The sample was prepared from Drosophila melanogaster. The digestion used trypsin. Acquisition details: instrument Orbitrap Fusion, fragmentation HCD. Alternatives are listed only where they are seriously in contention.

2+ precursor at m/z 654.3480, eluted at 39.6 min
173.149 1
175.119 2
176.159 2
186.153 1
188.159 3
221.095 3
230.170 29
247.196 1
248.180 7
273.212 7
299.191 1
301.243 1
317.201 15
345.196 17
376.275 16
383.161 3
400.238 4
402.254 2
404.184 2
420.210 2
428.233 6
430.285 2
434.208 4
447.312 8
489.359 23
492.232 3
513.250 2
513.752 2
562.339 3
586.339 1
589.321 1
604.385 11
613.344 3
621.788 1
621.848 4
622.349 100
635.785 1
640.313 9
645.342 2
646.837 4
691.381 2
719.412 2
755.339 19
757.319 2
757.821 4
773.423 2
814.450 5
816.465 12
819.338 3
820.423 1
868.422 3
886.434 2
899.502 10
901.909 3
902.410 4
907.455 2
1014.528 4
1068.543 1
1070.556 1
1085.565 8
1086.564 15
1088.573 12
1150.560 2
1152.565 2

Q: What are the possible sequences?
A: [TMT6plex]-DM[Oxidation]PDDLK[TMT6plex] - very high

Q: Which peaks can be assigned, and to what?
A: 230.170 = intact tag, 317.201 = a(1), 345.196 = b(1), 376.275 = y(1), 428.233 = b(2)-CH4SO, 489.359 = y(2), 492.232 = b(2), 604.385 = y(3), 622.349 = prec-CH4SO++, 640.313 = b(4)-CH4SO, 645.342 = prec-H2O++, 719.412 = y(4), 755.339 = b(5)-CH4SO, 816.465 = y(5), 819.338 = b(5), 868.422 = b(6)-CH4SO, 899.502 = y(6)-CH4SO

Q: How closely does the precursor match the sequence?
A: The error is -2.3 ppm relative to the theoretical m/z of 654.3495.

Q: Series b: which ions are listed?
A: b1, b2 and b5.

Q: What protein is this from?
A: Sodium/potassium-transporting ATPase subunit beta-1 (nrv1, Q24046), residues 201 to 207.